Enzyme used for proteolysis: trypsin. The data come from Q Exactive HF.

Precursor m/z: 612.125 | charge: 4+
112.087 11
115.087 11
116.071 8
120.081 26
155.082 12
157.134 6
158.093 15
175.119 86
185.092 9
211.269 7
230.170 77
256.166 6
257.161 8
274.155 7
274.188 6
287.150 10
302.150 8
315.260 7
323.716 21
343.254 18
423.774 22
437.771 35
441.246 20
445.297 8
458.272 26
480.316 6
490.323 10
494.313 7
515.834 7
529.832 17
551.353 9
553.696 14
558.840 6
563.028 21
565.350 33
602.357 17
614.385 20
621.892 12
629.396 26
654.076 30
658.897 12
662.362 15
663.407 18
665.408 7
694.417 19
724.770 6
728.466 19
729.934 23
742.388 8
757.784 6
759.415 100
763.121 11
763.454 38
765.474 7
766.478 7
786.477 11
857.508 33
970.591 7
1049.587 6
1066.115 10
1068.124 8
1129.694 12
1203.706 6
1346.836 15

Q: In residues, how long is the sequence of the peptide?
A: Residues: 18.

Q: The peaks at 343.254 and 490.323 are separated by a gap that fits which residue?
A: The match is phenylalanine (F): gap 147.069, residue mass 147.068.

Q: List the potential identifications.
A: [+229.1629]-IFRVEIAAISK[+229.1629]PGFPSVR (0.99)

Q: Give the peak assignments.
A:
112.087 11 imm R-NH3
115.087 11 ?
116.071 8 ?
120.081 26 imm F
155.082 12 internal PG
157.134 6 ?
158.093 15 y1-NH3
175.119 86 y1
185.092 9 internal PS
211.269 7 ?
230.170 77 tag ion
256.166 6 internal IAA
257.161 8 y2-NH3
274.155 7 ?
274.188 6 y2
287.150 10 ?
302.150 8 internal PGF
315.260 7 a1
323.716 21 b3^2
343.254 18 b1
423.774 22 ?
437.771 35 b5^2
441.246 20 y4-NH3
445.297 8 internal SK[+229.1629]
458.272 26 y4
480.316 6 ?
490.323 10 b2
494.313 7 b6^2
515.834 7 ?
529.832 17 b7^2
551.353 9 ?
553.696 14 ?
558.840 6 y8^2
563.028 21 b11^3
565.350 33 b8^2
602.357 17 y9^2
614.385 20 b13^3
621.892 12 b9^2
629.396 26 b3-NH3
654.076 30 ?
658.897 12 y10^2
662.362 15 y6
663.407 18 b14^3
665.408 7 b10^2
694.417 19 y11^2
724.770 6 b16^3
728.466 19 b4-NH3
729.934 23 y12^2
742.388 8 y7-NH3
757.784 6 ?
759.415 100 y7
763.121 11 ?
763.454 38 ?
765.474 7 ?
766.478 7 ?
786.477 11 y13^2
857.508 33 b5-NH3
970.591 7 b6-NH3
1049.587 6 ?
1066.115 10 ?
1068.124 8 ?
1129.694 12 b8
1203.706 6 y9
1346.836 15 ?